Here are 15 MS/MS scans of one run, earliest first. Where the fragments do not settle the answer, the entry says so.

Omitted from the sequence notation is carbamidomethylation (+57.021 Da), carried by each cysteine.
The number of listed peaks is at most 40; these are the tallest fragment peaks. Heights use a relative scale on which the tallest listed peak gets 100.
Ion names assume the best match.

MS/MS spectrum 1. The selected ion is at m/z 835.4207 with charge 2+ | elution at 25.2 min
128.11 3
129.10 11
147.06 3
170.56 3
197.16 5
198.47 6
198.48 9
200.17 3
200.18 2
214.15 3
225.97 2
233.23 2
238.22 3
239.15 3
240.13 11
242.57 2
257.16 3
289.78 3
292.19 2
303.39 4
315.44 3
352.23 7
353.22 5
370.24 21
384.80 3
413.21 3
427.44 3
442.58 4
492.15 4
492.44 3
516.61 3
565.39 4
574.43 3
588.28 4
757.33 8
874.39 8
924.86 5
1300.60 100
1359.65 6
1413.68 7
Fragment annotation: 413.21 (y3), 874.39 (y8), 1300.60 (y12), 1413.68 (y13), 257.16 (b2), 370.24 (b3), 129.10 (y1-H2O), 239.15 (b2-H2O), 240.13 (b2-NH3), 352.23 (b3-H2O), 353.22 (b3-NH3)
Assignment: KQIPTLDSASSEHEK
Probability: 0.90
Backbone bonds with an ion: 4 of 14; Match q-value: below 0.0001; Organism: Schistosoma mansoni

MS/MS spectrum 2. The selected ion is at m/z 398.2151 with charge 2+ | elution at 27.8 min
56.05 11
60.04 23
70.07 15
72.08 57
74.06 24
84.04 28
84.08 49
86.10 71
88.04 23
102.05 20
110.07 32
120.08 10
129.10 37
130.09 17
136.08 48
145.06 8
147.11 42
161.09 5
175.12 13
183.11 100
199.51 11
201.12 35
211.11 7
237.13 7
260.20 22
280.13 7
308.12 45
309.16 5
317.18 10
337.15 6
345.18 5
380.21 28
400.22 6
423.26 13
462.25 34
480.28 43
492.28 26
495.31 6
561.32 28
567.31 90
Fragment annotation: 147.11 (y1), 260.20 (y2), 423.26 (y3), 480.28 (y4), 567.31 (y5), 129.10 (y1-H2O), 130.09 (y1-NH3), 211.11 (b2-H2O), 102.05 (a1), 201.12 (a2), 145.06 (internal SG), 308.12 (internal SGY), 60.04 (immonium S), 72.08 (immonium V), 84.04 (immonium E-H2O), 84.08 (immonium K-NH3), 86.10 (immonium L/I), 136.08 (immonium Y)
Assignment: EVSGYIK
Probability: 0.95
Backbone bonds with an ion: 5 of 6; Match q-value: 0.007

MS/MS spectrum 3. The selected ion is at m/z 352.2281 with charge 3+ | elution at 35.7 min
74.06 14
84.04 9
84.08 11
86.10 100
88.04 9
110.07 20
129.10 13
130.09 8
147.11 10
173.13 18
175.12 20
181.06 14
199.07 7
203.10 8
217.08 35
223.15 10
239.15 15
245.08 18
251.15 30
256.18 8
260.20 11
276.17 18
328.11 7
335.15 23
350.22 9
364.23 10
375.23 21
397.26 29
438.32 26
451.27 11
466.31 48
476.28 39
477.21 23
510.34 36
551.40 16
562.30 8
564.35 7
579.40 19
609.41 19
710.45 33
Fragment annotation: 175.12 (y1), 276.17 (y2), 375.23 (y3), 476.28 (y4), 256.18 (b2), 466.31 (b4), 579.40 (b5), 239.15 (b2-NH3), 438.32 (a4), 551.40 (a5), 74.06 (immonium T), 86.10 (immonium L/I)
Assignment: VRPLLTVTR
Probability: 0.99
Backbone bonds with an ion: 6 of 8; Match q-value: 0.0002
Probably co-isolated: VDETVIHLK (3+), giving 147.11 (y1), 260.20 (y2), 397.26 (y3), 510.34 (y4), 609.41 (y5), 710.45 (y6)

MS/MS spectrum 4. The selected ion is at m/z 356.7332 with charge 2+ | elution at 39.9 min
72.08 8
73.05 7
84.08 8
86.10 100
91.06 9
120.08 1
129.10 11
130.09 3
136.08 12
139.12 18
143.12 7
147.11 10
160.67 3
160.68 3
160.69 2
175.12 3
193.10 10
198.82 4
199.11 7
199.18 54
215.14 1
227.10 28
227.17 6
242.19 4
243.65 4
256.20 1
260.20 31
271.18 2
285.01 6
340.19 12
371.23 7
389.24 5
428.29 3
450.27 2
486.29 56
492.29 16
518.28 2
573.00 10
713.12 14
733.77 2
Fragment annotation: no assignments
Assignment: unidentified

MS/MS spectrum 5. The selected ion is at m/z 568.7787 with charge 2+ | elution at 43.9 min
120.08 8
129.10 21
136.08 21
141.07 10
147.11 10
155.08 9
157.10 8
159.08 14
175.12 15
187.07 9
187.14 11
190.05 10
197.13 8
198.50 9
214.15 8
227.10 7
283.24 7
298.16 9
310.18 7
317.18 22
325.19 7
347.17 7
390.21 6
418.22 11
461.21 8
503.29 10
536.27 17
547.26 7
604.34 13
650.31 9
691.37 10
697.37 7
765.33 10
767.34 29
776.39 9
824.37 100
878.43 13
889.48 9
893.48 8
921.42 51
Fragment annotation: 175.12 (y1), 418.22 (y3), 547.26 (y4), 767.34 (y6), 824.37 (y7), 921.42 (y8), 461.21 (y8(2+)), 197.13 (b2-H2O), 187.14 (a2), 155.08 (internal PG), 136.08 (immonium Y)
Assignment: LTPGGYEWGR via the M+1 peak
Probability: 0.85
Backbone bonds with an ion: 6 of 9
Probably co-isolated: GEWKPVQIDNPEYK (3+), giving 147.11 (y1), 187.07 (b2), 310.18 (y2), 536.27 (y4), 650.31 (y5), 697.37 (b6), 765.33 (y6), 878.43 (y7)

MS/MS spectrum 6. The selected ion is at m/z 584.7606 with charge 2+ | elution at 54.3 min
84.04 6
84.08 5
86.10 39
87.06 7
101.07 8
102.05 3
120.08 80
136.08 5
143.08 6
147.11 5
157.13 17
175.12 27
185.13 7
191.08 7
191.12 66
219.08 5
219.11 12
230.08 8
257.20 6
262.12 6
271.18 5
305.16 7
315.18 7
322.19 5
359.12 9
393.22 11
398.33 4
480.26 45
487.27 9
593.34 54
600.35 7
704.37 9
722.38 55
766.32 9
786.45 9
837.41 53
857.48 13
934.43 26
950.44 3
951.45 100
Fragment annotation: 175.12 (y1), 766.32 (y6), 950.44 (y8), 219.08 (b2), 191.08 (a2), 86.10 (immonium L/I)
Assignment: SMIAMMDVDR
Probability: 0.90
Backbone bonds with an ion: 3 of 9; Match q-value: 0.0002
Probably co-isolated: AFNDELSAFR (2+), giving 219.11 (b2), 322.19 (y2), 393.22 (y3), 480.26 (y4), 593.34 (y5), 722.38 (y6), 837.41 (y7), 951.45 (y8)

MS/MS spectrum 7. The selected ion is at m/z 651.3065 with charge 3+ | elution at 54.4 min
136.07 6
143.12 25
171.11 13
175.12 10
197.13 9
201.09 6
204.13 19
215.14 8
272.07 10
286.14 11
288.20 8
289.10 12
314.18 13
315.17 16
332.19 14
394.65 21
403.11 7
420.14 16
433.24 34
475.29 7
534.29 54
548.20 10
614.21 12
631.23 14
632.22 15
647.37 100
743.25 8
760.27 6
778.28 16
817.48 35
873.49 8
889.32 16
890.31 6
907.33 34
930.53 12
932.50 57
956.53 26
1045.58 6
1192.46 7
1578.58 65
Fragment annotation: 204.13 (y2), 332.19 (y3), 433.24 (y4), 534.29 (y5), 647.37 (y6), 817.48 (y8), 932.50 (y9), 1045.58 (y10), 289.10 (b2), 420.14 (b3), 548.20 (b4), 778.28 (b6), 907.33 (b7), 1192.46 (b10), 314.18 (y3-H2O), 315.17 (y3-NH3), 272.07 (b2-NH3), 403.11 (b3-NH3), 631.23 (b5-H2O), 632.22 (b5-NH3), 760.27 (b6-H2O), 889.32 (b7-H2O), 890.31 (b7-NH3), 143.12 (internal GI-CO), 171.11 (internal GI), 197.13 (internal LT-H2O), 215.14 (internal LT), 286.14 (internal IDG)
Assignment: QCMQTEEIDGILTTQGK
Probability: 0.99
Backbone bonds with an ion: 13 of 16; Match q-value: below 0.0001

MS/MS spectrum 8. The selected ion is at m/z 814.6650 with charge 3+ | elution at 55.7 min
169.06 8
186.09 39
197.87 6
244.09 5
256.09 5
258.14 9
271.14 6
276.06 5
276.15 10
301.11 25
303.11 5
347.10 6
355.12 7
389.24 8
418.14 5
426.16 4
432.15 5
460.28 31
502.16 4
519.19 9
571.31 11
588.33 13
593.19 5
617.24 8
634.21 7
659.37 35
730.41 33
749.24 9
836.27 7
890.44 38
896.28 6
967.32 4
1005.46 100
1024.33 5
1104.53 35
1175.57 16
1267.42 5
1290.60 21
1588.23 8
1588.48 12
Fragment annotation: 276.15 (y2), 389.24 (y3), 460.28 (y4), 588.33 (y5), 659.37 (y6), 730.41 (y7), 890.44 (y8), 1005.46 (y9), 1104.53 (y10), 1175.57 (y11), 1290.60 (y12), 186.09 (b2), 301.11 (b3), 432.15 (b4), 519.19 (b5), 634.21 (b6), 749.24 (b7), 896.28 (b8), 1024.33 (b9), 1267.42 (b11), 258.14 (y2-H2O), 571.31 (y5-NH3), 169.06 (b2-NH3), 502.16 (b5-NH3), 244.09 (internal QD), 271.14 (internal AAQ), 276.06 (internal DC), 303.11 (internal CAA), 347.10 (internal DCA), 418.14 (internal DCAA)
Assignment: NADMSDDM(+15.99)QQDAVDCAAQALEK
Probability: 0.99
Backbone bonds with an ion: 19 of 21; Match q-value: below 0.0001

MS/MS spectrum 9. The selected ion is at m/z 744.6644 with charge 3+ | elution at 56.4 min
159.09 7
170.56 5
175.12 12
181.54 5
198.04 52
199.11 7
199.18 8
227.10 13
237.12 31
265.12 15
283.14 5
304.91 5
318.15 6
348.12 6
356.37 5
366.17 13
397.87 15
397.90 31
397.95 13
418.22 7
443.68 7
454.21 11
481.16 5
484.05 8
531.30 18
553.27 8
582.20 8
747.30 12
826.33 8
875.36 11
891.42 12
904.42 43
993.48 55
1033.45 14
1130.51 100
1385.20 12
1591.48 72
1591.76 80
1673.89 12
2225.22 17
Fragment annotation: 175.12 (y1), 418.22 (y3), 531.30 (y4), 904.42 (y7), 1033.45 (y8), 1130.51 (y9), 747.30 (b7), 875.36 (b9), 283.14 (b3-CH4SO), 159.09 (immonium W)
Assignment: M(+15.99)AQEAEAAGLNPEEEDLGWR
Probability: 0.90
Backbone bonds with an ion: 8 of 19; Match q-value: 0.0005

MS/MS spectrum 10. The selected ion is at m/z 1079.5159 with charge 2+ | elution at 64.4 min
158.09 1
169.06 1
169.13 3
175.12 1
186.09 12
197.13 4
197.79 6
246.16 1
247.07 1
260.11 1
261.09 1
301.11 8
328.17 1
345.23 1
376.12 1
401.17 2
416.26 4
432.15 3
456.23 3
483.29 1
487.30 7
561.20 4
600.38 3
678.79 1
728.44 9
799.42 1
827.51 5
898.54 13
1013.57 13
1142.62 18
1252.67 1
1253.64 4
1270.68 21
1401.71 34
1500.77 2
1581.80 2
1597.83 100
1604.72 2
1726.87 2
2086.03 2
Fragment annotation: 175.12 (y1), 246.16 (y2), 345.23 (y3), 416.26 (y4), 487.30 (y5), 600.38 (y6), 728.44 (y7), 827.51 (y8), 898.54 (y9), 1013.57 (y10), 1142.62 (y11), 1270.68 (y12), 1401.71 (y13), 1500.77 (y14), 1597.83 (y15), 799.42 (y15(2+)), 1726.87 (y16), 186.09 (b2), 301.11 (b3), 432.15 (b4), 561.20 (b5), 1252.67 (y12-H2O), 1253.64 (y12-NH3), 169.06 (b2-NH3), 158.09 (a2), 169.13 (internal PV-CO), 197.13 (internal PV), 247.07 (internal DM), 260.11 (internal MQ), 261.09 (internal ME), 328.17 (internal PVM), 376.12 (internal DME), 456.23 (internal PVMQ)
Assignment: NADMEPVMQEDAVQIAAVAR
Probability: 0.99
Backbone bonds with an ion: 18 of 19; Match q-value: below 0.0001

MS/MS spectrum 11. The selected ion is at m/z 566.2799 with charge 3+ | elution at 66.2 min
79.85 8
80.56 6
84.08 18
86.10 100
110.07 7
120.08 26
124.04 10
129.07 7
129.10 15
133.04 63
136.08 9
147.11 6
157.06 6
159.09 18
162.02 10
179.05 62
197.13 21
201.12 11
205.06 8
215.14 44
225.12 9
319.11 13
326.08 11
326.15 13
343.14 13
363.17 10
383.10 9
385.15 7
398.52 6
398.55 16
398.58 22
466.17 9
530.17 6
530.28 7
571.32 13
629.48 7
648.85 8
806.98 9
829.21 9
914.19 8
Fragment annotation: no assignments
Assignment: unidentified

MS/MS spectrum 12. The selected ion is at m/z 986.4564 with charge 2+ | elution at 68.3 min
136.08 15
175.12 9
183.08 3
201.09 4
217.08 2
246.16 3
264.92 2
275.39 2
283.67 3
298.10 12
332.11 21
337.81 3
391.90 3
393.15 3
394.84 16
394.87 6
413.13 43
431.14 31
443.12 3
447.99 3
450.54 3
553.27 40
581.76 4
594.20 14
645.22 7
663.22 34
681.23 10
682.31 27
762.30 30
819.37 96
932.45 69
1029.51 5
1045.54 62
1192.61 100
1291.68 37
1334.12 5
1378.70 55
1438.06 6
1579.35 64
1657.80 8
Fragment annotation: 175.12 (y1), 246.16 (y2), 553.27 (y5), 682.31 (y6), 819.37 (y7), 932.45 (y8), 1045.54 (y9), 1192.61 (y10), 1291.68 (y11), 1378.70 (y12), 201.09 (b2), 431.14 (b4), 594.20 (b5), 681.23 (b6), 183.08 (b2-H2O), 298.10 (b3-H2O), 413.13 (b4-H2O), 663.22 (b6-H2O), 762.30 (b7-H2O), 217.08 (internal TD), 332.11 (internal TDD), 136.08 (immonium Y)
Assignment: (+42.01)-GTDDYSVFLLHEGSYAR
Probability: 0.99
Backbone bonds with an ion: 12 of 16; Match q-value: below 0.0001; Organism: Schistosoma mansoni

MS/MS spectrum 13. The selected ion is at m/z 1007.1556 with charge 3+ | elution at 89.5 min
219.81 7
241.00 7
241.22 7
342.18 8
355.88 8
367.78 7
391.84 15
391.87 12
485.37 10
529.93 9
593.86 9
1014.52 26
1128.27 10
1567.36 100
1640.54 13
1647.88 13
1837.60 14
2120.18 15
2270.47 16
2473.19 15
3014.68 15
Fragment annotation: no assignments
Assignment: no reliable match

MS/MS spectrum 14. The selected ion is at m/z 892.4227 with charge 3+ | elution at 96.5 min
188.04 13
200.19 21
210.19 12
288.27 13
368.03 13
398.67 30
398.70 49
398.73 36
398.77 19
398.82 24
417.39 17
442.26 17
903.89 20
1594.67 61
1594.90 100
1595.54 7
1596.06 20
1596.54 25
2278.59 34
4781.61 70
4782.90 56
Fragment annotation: no assignments
Assignment: unassigned

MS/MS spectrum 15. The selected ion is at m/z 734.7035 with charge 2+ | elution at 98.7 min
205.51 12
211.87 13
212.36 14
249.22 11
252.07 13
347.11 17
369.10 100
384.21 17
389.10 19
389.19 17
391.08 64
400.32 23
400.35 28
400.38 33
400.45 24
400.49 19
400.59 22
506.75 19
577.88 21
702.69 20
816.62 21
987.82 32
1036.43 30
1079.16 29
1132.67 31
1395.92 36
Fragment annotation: no assignments
Assignment: no confident match

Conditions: Species: Schistosoma mansoni. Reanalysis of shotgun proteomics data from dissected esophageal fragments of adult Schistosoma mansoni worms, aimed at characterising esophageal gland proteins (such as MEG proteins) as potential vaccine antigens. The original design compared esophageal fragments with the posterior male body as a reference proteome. The sample: material: esophageal fragment of adult worm; time: adult, 45 days after mouse infection. The digestion used trypsin. Which instrument? Q Exactive HF.